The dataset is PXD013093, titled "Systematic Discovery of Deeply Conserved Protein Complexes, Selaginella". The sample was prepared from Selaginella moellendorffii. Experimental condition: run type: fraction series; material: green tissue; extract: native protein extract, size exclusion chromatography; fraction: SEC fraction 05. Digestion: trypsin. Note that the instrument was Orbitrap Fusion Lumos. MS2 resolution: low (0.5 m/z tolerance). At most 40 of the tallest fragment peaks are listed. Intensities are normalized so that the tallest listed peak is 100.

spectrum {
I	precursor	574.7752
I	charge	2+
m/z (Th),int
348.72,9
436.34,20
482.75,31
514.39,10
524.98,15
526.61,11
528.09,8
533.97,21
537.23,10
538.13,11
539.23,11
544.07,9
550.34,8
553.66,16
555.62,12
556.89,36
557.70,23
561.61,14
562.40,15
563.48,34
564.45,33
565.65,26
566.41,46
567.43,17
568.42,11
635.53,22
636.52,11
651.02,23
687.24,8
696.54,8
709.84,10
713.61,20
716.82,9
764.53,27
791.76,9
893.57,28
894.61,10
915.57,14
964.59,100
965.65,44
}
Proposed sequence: AIAEEAQSDSK
Probability: 0.99
Other possibilities: none close
PTMs: none
Precursor mass error: +0.1 ppm
Bonds covered: 7 of 10
Precursor neutral mass: 1147.536 Da
Termini: one end was not made by the enzyme
Annotated peaks: y4 436.34 | y5 564.45 | y6 635.53 | y7 764.53 | y8 893.57 | y9 964.59 | y9^2+ 482.75 | b5 514.39 | b7 713.61 | b9 915.57 | b7-17 696.54 | y6 M+1 636.52 | y8 M+1 894.61 | y9 M+1 965.65